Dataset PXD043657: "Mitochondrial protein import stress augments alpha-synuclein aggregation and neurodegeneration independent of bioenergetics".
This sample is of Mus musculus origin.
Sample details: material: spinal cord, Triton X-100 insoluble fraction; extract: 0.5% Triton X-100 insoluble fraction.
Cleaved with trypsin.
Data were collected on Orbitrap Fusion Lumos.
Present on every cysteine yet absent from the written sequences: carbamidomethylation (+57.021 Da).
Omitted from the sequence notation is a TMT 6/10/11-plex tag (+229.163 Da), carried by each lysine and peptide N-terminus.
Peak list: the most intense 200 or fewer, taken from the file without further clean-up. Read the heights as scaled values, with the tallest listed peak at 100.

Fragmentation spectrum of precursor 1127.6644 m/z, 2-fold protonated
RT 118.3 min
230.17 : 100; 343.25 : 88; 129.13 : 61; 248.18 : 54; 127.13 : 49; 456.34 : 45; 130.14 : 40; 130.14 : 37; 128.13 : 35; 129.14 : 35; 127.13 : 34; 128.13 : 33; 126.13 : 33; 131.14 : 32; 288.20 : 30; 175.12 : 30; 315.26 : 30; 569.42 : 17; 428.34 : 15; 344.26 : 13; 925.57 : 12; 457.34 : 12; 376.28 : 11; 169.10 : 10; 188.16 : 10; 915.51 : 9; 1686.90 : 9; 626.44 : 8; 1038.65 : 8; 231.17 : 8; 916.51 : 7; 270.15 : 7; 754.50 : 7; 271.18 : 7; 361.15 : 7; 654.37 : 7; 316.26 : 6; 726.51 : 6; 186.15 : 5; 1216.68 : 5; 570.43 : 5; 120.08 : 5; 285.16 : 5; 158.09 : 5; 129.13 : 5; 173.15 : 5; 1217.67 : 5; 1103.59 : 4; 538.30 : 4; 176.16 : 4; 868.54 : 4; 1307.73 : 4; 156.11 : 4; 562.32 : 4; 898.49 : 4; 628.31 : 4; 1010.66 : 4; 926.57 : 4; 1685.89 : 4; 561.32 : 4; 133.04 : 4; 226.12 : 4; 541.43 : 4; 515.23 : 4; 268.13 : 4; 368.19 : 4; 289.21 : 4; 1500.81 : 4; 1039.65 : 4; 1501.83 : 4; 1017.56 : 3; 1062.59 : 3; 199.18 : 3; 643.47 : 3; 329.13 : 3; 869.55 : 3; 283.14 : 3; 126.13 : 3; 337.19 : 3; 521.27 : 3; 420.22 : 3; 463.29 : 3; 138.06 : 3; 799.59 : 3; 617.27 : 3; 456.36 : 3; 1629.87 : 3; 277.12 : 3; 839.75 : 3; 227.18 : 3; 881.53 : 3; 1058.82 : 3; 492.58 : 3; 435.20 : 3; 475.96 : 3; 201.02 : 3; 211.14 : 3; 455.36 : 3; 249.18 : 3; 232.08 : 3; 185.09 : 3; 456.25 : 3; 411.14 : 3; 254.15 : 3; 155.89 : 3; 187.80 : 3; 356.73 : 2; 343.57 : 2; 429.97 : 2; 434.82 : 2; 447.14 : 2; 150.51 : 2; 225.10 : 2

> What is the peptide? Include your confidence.
LIIGQNGILSTPAVSCIIR
Estimated confidence: confident

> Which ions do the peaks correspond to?
reporter ion = 126.13, reporter ion = 126.13, reporter ion = 127.13, reporter ion = 127.13, reporter ion = 128.13, reporter ion = 128.13, reporter ion = 129.13, reporter ion = 129.13, reporter ion = 129.14, reporter ion = 130.14, reporter ion = 130.14, reporter ion = 131.14, immonium C(cam) = 133.04, y1-NH3 = 158.09, internal-PA = 169.10, y1 = 175.12, internal-II-CO = 199.18, internal-II = 227.18, intact tag = 230.17, intact tag iso1 = 231.17, internal-TPA = 270.15, y2-NH3 = 271.18, internal-NGI = 285.16, y2 = 288.20, y2 iso1 = 289.21, a1 = 315.26, a1 iso1 = 316.26, b1 = 343.25, b1 iso1 = 344.26, internal-SCI = 361.15, a2 = 428.34, b2 = 456.34, b2 iso1 = 457.34, internal-PAVSC = 515.23, a3 = 541.43, y4 = 561.32, b3 = 569.42, b3 iso1 = 570.43, b4 = 626.44, internal-PAVSCI = 628.31, a5 = 726.51, b5 = 754.50, b6 = 868.54, b6 iso1 = 869.55, y8-NH3 = 898.49, y8 = 915.51, y8 iso1 = 916.51, b7 = 925.57, b7 iso1 = 926.57, a8 = 1010.66, b8 = 1038.65, b8 iso1 = 1039.65, y10 = 1103.59, y11 = 1216.68, y11 iso1 = 1217.67, y14 = 1500.81, y16 = 1685.89

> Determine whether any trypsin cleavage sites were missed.
There are none.